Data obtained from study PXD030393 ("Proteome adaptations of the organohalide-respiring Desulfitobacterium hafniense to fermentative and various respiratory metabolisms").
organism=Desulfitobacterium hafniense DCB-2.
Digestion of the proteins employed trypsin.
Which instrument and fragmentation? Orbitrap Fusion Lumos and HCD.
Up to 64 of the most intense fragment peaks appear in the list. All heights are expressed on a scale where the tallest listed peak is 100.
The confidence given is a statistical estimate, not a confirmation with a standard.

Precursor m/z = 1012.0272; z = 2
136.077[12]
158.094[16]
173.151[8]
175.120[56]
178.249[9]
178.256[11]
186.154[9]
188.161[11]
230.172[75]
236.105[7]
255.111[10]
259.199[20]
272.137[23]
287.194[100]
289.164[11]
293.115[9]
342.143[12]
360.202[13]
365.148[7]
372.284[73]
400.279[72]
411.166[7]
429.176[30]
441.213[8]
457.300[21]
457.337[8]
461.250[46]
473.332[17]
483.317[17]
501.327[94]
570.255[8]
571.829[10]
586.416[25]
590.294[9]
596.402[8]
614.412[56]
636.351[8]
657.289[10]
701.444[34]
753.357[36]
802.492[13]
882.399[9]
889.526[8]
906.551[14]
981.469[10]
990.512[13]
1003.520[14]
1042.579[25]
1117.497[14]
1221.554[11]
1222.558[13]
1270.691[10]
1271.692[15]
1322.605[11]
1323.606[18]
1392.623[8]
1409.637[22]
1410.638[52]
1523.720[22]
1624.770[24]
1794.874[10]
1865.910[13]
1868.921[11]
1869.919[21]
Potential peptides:
- [+229.1629]-GITISTSH[+15.9949]VEYETANR (prob. 90%)
Modified residues: a TMT 6/10/11-plex tag on the N-terminus and oxidation on H8; Elemental formula: C83[13C]4H140N23[15N]O31; Calculated monoisotopic mass: 2022.0221 Da; Error: +8.8 ppm; Backbone bonds with an ion: 15 of 15; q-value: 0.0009; From protein: Elongation factor Tu (tuf, B8G1W4); Position in protein: 60-75; Organism: Desulfitobacterium hafniense; Order not fixed by the main ion series: none
Peak annotations: 287.19 b1, 501.33 b3, 230.17 whole tag, 372.28 a2, 400.28 b2, 614.41 b4, 175.12 y1, 461.25 y4, 753.36 y6, 701.44 b5, 429.18 internal STSH[+15.9949], 1042.58 b8, 586.42 a4, 272.14 y2-NH3, 1409.64 y12, 259.20 a1, 1323.61 y11 isotope, 473.33 a3, 483.32 b3-H2O, 158.09 y1-NH3, 1271.69 b10 isotope, 1003.52 precursor-NH3++, 1117.50 y9-NH3, 1222.56 y10 isotope, 802.49 b6, 360.20 y3, 136.08 immonium Y, 342.14 internal TSH[+15.9949], 289.16 y2, 1221.55 y10, 1322.61 y11, 1270.69 b10, 981.47 y8, 293.12 internal EY, 882.40 y7, 590.29 y5, 441.21 internal TSH[+15.9949]V, 1392.62 y12-NH3, 889.53 b7, 596.40 b4-H2O